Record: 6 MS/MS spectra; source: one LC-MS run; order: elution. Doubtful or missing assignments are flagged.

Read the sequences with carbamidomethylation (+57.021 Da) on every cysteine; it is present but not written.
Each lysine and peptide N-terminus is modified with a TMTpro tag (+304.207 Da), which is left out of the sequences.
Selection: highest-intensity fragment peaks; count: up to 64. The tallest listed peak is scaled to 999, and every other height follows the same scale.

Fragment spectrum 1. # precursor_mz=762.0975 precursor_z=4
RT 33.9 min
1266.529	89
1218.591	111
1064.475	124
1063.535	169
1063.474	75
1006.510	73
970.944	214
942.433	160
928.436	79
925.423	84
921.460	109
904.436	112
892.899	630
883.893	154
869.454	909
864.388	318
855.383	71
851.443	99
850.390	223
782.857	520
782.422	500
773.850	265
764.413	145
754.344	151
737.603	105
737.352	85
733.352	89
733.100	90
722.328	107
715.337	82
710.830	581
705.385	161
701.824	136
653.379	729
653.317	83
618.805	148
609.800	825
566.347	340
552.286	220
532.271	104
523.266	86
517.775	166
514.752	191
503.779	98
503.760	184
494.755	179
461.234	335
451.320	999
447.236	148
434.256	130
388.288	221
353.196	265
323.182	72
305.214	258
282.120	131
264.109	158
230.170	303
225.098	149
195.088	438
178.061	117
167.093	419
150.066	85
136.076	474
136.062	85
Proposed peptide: ERDSELS[Phospho]DSDSGYGVGHSESDK at M+1
Estimated confidence: 90%
Other candidates: ERDSELSDS[Phospho]DSGYGVGHSESDK at M+1 (5%)
Modified residues: phosphorylation on S7 | Cleavages seen: 11 of 21 | Measured neutral mass: 3044.361 Da (M+1 peak)
Fragment ions for the first candidate:
1266.529	89 [unassigned]
1218.591	111 [b8-98]
1064.475	124 [unassigned]
1063.535	169 [y7]
1063.474	75 [unassigned]
1006.510	73 [y6]
970.944	214 [b16-98^2+]
942.433	160 [b15-98^2+]
928.436	79 [unassigned]
925.423	84 [unassigned]
921.460	109 [b5]
904.436	112 [b5-17]
892.899	630 [b14-98^2+]
883.893	154 [unassigned]
869.454	909 [y5]
864.388	318 [b13-98^2+]
855.383	71 [unassigned]
851.443	99 [y5-18]
850.390	223 [unassigned]
782.857	520 [b12-98^2+]
782.422	500 [y4]
773.850	265 [unassigned]
764.413	145 [y4-18]
754.344	151 [b11-98^2+]
737.603	105 [precursor-98^4+ iso1]
737.352	85 [precursor-98^4+]
733.352	89 [unassigned]
733.100	90 [unassigned]
722.328	107 [unassigned]
715.337	82 [unassigned]
710.830	581 [b10-98^2+]
705.385	161 [b3]
701.824	136 [unassigned]
653.379	729 [y3]
653.317	83 [b9-98^2+]
618.805	148 [unassigned]
609.800	825 [b8-98^2+]
566.347	340 [y2]
552.286	220 [b7-98^2+]
532.271	104 [y7^2+]
523.266	86 [y7-18^2+]
517.775	166 [b6^2+]
514.752	191 [unassigned]
503.779	98 [unassigned]
503.760	184 [y6^2+]
494.755	179 [y6-18^2+]
461.234	335 [b5^2+]
451.320	999 [y1]
447.236	148 [unassigned]
434.256	130 [b1]
388.288	221 [unassigned]
353.196	265 [b3^2+]
323.182	72 [unassigned]
305.214	258 [tag ion]
282.120	131 [internal GHS]
264.109	158 [internal GHS-18]
230.170	303 [unassigned]
225.098	149 [internal HS]
195.088	438 [internal GH]
178.061	117 [unassigned]
167.093	419 [internal GH-28]
150.066	85 [unassigned]
136.076	474 [Imm-Y]
136.062	85 [unassigned]

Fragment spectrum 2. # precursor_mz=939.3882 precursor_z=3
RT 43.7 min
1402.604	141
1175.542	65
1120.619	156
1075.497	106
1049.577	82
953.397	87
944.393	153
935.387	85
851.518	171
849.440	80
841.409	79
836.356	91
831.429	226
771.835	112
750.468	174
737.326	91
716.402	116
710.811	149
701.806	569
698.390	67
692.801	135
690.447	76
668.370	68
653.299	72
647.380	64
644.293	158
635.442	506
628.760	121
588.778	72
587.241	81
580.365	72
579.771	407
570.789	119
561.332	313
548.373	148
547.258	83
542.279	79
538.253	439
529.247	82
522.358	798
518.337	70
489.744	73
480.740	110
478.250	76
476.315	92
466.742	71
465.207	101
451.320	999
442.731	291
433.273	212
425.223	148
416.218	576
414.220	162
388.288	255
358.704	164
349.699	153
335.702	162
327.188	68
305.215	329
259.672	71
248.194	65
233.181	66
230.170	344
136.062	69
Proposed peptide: GRES[Phospho]DEDT[Phospho]EDAS[Phospho]ETDLAK
Estimated confidence: 90%
Modified residues: phosphorylation on S4, phosphorylation on T8 and phosphorylation on S12 | Precursor mass error: +2.0 ppm | Cleavages seen: 9 of 17 | Measured neutral mass: 2815.143 Da
Fragment ions:
1402.604	141 [unassigned]
1175.542	65 [unassigned]
1120.619	156 [y8-98]
1075.497	106 [b7-98]
1049.577	82 [y7-98]
953.397	87 [unassigned]
944.393	153 [unassigned]
935.387	85 [unassigned]
851.518	171 [y5]
849.440	80 [unassigned]
841.409	79 [unassigned]
836.356	91 [unassigned]
831.429	226 [b5-98]
771.835	112 [unassigned]
750.468	174 [y4]
737.326	91 [unassigned]
716.402	116 [b4-98]
710.811	149 [unassigned]
701.806	569 [unassigned]
698.390	67 [unassigned]
692.801	135 [unassigned]
690.447	76 [unassigned]
668.370	68 [unassigned]
653.299	72 [unassigned]
647.380	64 [b3]
644.293	158 [unassigned]
635.442	506 [y3]
628.760	121 [b8-98^2+]
588.778	72 [unassigned]
587.241	81 [b7^2+]
580.365	72 [unassigned]
579.771	407 [unassigned]
570.789	119 [unassigned]
561.332	313 [unassigned]
548.373	148 [unassigned]
547.258	83 [unassigned]
542.279	79 [unassigned]
538.253	439 [b7-98^2+]
529.247	82 [unassigned]
522.358	798 [y2]
518.337	70 [b2]
489.744	73 [unassigned]
480.740	110 [b6-98^2+]
478.250	76 [unassigned]
476.315	92 [unassigned]
466.742	71 [unassigned]
465.207	101 [b5^2+]
451.320	999 [y1]
442.731	291 [unassigned]
433.273	212 [unassigned]
425.223	148 [unassigned]
416.218	576 [b5-98^2+]
414.220	162 [unassigned]
388.288	255 [unassigned]
358.704	164 [b4-98^2+]
349.699	153 [unassigned]
335.702	162 [unassigned]
327.188	68 [unassigned]
305.215	329 [tag ion]
259.672	71 [b2^2+]
248.194	65 [unassigned]
233.181	66 [unassigned]
230.170	344 [unassigned]
136.062	69 [unassigned]

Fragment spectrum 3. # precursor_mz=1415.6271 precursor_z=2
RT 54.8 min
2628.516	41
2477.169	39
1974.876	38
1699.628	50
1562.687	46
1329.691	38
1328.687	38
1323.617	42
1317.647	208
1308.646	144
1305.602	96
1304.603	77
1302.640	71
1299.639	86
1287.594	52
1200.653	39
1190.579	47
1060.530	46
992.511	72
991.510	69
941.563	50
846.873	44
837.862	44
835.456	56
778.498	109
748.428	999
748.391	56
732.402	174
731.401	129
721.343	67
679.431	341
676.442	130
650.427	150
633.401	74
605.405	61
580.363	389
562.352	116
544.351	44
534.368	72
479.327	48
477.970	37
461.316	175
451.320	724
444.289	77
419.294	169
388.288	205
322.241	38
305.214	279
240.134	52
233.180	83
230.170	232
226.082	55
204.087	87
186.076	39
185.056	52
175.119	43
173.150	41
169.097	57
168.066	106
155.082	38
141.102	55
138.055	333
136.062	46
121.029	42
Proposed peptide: RTADSSS[Phospho]S[Phospho]EDEEEYVVEK at M+2
Estimated confidence: 50%
Other candidates: RTADSS[Phospho]SS[Phospho]EDEEEYVVEK at M+2 (40%)
Measured neutral mass: 2829.240 Da (M+2 peak)
Fragment ions for the first candidate:
2628.516	41 [unassigned]
2477.169	39 [unassigned]
1974.876	38 [unassigned]
1699.628	50 [unassigned]
1562.687	46 [unassigned]
1329.691	38 [y8 iso1]
1328.687	38 [y8]
1323.617	42 [unassigned]
1317.647	208 [unassigned]
1308.646	144 [unassigned]
1305.602	96 [unassigned]
1304.603	77 [unassigned]
1302.640	71 [unassigned]
1299.639	86 [unassigned]
1287.594	52 [unassigned]
1200.653	39 [unassigned]
1190.579	47 [unassigned]
1060.530	46 [unassigned]
992.511	72 [b7-98 iso1]
991.510	69 [b7-98]
941.563	50 [y5]
846.873	44 [unassigned]
837.862	44 [unassigned]
835.456	56 [b5]
778.498	109 [y4]
748.428	999 [b4]
748.391	56 [unassigned]
732.402	174 [b4-17 iso1]
731.401	129 [b4-17]
721.343	67 [unassigned]
679.431	341 [y3]
676.442	130 [unassigned]
650.427	150 [unassigned]
633.401	74 [b3]
605.405	61 [a3]
580.363	389 [y2]
562.352	116 [y2-18]
544.351	44 [b2-18]
534.368	72 [a2]
479.327	48 [unassigned]
477.970	37 [unassigned]
461.316	175 [b1]
451.320	724 [y1]
444.289	77 [unassigned]
419.294	169 [unassigned]
388.288	205 [unassigned]
322.241	38 [unassigned]
305.214	279 [tag ion]
240.134	52 [unassigned]
233.180	83 [unassigned]
230.170	232 [unassigned]
226.082	55 [unassigned]
204.087	87 [unassigned]
186.076	39 [unassigned]
185.056	52 [unassigned]
175.119	43 [unassigned]
173.150	41 [unassigned]
169.097	57 [unassigned]
168.066	106 [unassigned]
155.082	38 [unassigned]
141.102	55 [unassigned]
138.055	333 [unassigned]
136.062	46 [unassigned]
121.029	42 [unassigned]

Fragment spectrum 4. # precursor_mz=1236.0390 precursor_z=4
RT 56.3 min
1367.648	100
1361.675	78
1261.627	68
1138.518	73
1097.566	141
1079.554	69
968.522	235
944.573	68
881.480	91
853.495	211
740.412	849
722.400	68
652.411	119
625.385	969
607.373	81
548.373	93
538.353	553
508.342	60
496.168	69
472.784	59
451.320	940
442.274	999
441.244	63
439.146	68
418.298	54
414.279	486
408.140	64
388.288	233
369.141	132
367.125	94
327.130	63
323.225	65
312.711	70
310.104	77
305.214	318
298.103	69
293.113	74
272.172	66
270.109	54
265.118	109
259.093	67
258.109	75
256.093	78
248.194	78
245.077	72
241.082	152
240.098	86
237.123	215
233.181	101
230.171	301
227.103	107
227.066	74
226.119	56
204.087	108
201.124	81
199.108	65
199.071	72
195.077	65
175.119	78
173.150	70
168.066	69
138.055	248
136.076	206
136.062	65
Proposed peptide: HPINDENQDGVM[Oxidation]HSDGTGNLEEEQES[Phospho]EGETYEDIDSSK at M+2
Estimated confidence: 35%
Other candidates: HPINDENQDGVM[Oxidation]HS[Phospho]DGTGNLEEEQESEGETYEDIDSSK at M+2 (30%); HPINDENQDGVM[Oxidation]HSDGT[Phospho]GNLEEEQESEGETYEDIDSSK at M+2 (20%)
Measured neutral mass: 4940.127 Da (M+2 peak)
Fragment ions for the first candidate:
1367.648	100 [b9]
1361.675	78 [y9]
1261.627	68 [unassigned]
1138.518	73 [unassigned]
1097.566	141 [y7]
1079.554	69 [y7-18]
968.522	235 [y6]
944.573	68 [unassigned]
881.480	91 [b5]
853.495	211 [y5]
740.412	849 [y4]
722.400	68 [y4-18]
652.411	119 [b3]
625.385	969 [y3]
607.373	81 [y3-18]
548.373	93 [unassigned]
538.353	553 [y2]
508.342	60 [unassigned]
496.168	69 [unassigned]
472.784	59 [unassigned]
451.320	940 [y1]
442.274	999 [b1]
441.244	63 [b5^2+]
439.146	68 [unassigned]
418.298	54 [unassigned]
414.279	486 [a1]
408.140	64 [internal YED]
388.288	233 [unassigned]
369.141	132 [unassigned]
367.125	94 [unassigned]
327.130	63 [unassigned]
323.225	65 [unassigned]
312.711	70 [unassigned]
310.104	77 [unassigned]
305.214	318 [tag ion]
298.103	69 [unassigned]
293.113	74 [internal YE]
272.172	66 [unassigned]
270.109	54 [unassigned]
265.118	109 [internal TY]
259.093	67 [internal EE]
258.109	75 [internal EQ]
256.093	78 [unassigned]
248.194	78 [unassigned]
245.077	72 [internal DE]
241.082	152 [internal EE-18]
240.098	86 [internal EQ-18]
237.123	215 [internal TY-28]
233.181	101 [unassigned]
230.171	301 [unassigned]
227.103	107 [unassigned]
227.066	74 [internal DE-18]
226.119	56 [unassigned]
204.087	108 [unassigned]
201.124	81 [unassigned]
199.108	65 [unassigned]
199.071	72 [unassigned]
195.077	65 [unassigned]
175.119	78 [unassigned]
173.150	70 [unassigned]
168.066	69 [unassigned]
138.055	248 [unassigned]
136.076	206 [Imm-Y]
136.062	65 [unassigned]

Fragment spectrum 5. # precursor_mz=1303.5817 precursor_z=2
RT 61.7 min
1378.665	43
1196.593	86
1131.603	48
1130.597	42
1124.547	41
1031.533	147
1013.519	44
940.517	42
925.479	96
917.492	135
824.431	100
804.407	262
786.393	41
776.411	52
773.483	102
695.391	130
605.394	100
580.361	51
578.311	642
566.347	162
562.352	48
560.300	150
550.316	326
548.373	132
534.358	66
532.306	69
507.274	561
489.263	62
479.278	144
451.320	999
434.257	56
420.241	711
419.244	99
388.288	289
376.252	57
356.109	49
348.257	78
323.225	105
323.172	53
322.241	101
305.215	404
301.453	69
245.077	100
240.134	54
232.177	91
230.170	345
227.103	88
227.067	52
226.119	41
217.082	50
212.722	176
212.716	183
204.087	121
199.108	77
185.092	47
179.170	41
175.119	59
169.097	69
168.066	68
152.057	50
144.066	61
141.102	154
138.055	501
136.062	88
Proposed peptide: DSAPELNVS[Phospho]S[Phospho]SETEEDK at M+1
Estimated confidence: 45%
Other candidates: DSAPELNVS[Phospho]SS[Phospho]ETEEDK at M+1 (30%); DSAPELNVSS[Phospho]S[Phospho]ETEEDK at M+1 (25%)
Measured neutral mass: 2605.149 Da (M+1 peak)
Fragment ions for the first candidate:
1378.665	43 [unassigned]
1196.593	86 [unassigned]
1131.603	48 [b8 iso1]
1130.597	42 [b8]
1124.547	41 [unassigned]
1031.533	147 [b7]
1013.519	44 [b7-18]
940.517	42 [unassigned]
925.479	96 [y5]
917.492	135 [b6]
824.431	100 [y4]
804.407	262 [b5]
786.393	41 [b5-18]
776.411	52 [a5]
773.483	102 [unassigned]
695.391	130 [y3]
605.394	100 [unassigned]
580.361	51 [unassigned]
578.311	642 [b3]
566.347	162 [y2]
562.352	48 [unassigned]
560.300	150 [b3-18]
550.316	326 [a3]
548.373	132 [unassigned]
534.358	66 [unassigned]
532.306	69 [unassigned]
507.274	561 [b2]
489.263	62 [b2-18]
479.278	144 [a2]
451.320	999 [y1]
434.257	56 [unassigned]
420.241	711 [b1]
419.244	99 [unassigned]
388.288	289 [unassigned]
376.252	57 [unassigned]
356.109	49 [unassigned]
348.257	78 [unassigned]
323.225	105 [unassigned]
323.172	53 [unassigned]
322.241	101 [unassigned]
305.215	404 [tag ion]
301.453	69 [unassigned]
245.077	100 [internal ED]
240.134	54 [unassigned]
232.177	91 [unassigned]
230.170	345 [unassigned]
227.103	88 [internal PE]
227.067	52 [internal ED-18]
226.119	41 [unassigned]
217.082	50 [internal SE]
212.722	176 [unassigned]
212.716	183 [unassigned]
204.087	121 [unassigned]
199.108	77 [internal PE-28]
185.092	47 [unassigned]
179.170	41 [unassigned]
175.119	59 [unassigned]
169.097	69 [internal AP]
168.066	68 [unassigned]
152.057	50 [unassigned]
144.066	61 [unassigned]
141.102	154 [internal AP-28]
138.055	501 [unassigned]
136.062	88 [unassigned]

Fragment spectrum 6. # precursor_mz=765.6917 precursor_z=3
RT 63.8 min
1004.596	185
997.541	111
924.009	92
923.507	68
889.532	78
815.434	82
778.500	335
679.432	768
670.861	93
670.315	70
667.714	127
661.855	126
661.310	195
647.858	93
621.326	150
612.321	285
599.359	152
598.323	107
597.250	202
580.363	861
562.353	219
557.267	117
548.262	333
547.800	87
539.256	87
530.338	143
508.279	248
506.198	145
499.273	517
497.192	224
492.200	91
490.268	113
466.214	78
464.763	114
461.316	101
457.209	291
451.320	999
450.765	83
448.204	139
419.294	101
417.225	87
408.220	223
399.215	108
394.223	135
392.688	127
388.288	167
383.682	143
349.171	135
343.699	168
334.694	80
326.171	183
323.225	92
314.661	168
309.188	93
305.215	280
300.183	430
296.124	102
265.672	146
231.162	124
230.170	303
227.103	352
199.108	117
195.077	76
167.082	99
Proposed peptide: RS[Phospho]SS[Phospho]ELS[Phospho]PEVVEK
Estimated confidence: 50%
Other candidates: RS[Phospho]S[Phospho]SELS[Phospho]PEVVEK (45%)
Measured neutral mass: 2294.053 Da
Fragment ions for the first candidate:
1004.596	185 [y6]
997.541	111 [unassigned]
924.009	92 [unassigned]
923.507	68 [unassigned]
889.532	78 [y5-18]
815.434	82 [unassigned]
778.500	335 [y4]
679.432	768 [y3]
670.861	93 [unassigned]
670.315	70 [unassigned]
667.714	127 [unassigned]
661.855	126 [unassigned]
661.310	195 [unassigned]
647.858	93 [unassigned]
621.326	150 [unassigned]
612.321	285 [unassigned]
599.359	152 [unassigned]
598.323	107 [unassigned]
597.250	202 [b7-98^2+]
580.363	861 [y2]
562.353	219 [y2-18]
557.267	117 [unassigned]
548.262	333 [unassigned]
547.800	87 [unassigned]
539.256	87 [unassigned]
530.338	143 [b2-98]
508.279	248 [unassigned]
506.198	145 [b5^2+]
499.273	517 [unassigned]
497.192	224 [b5-18^2+]
492.200	91 [unassigned]
490.268	113 [unassigned]
466.214	78 [unassigned]
464.763	114 [unassigned]
461.316	101 [b1]
457.209	291 [b5-98^2+]
451.320	999 [y1]
450.765	83 [unassigned]
448.204	139 [unassigned]
419.294	101 [unassigned]
417.225	87 [unassigned]
408.220	223 [unassigned]
399.215	108 [unassigned]
394.223	135 [unassigned]
392.688	127 [b4-98^2+]
388.288	167 [unassigned]
383.682	143 [unassigned]
349.171	135 [b3-18^2+]
343.699	168 [unassigned]
334.694	80 [unassigned]
326.171	183 [internal PEV]
323.225	92 [unassigned]
314.661	168 [b2^2+]
309.188	93 [b3-98^2+]
305.215	280 [tag ion]
300.183	430 [unassigned]
296.124	102 [unassigned]
265.672	146 [b2-98^2+]
231.162	124 [b1^2+]
230.170	303 [unassigned]
227.103	352 [internal PE]
199.108	117 [internal PE-28]
195.077	76 [unassigned]
167.082	99 [unassigned]

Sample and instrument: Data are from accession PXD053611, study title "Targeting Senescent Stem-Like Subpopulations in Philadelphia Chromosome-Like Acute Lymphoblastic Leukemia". Species sampled: Mus musculus. Sample conditions: run type: fraction series; material: leukemia cells from xenograft; health: CRLF2-rearranged Ph-like B-cell acute lymphoblastic leukemia; treatment: ruxolitinib in vivo; extract: TiO2 phosphopeptide enrichment; mixed channels: ruxolitinib 0, 3, 7, 28, 56 days in two xenograft models; fraction: 6. Enzymatic digestion was performed using trypsin. Acquisition: HCD on Q Exactive HF.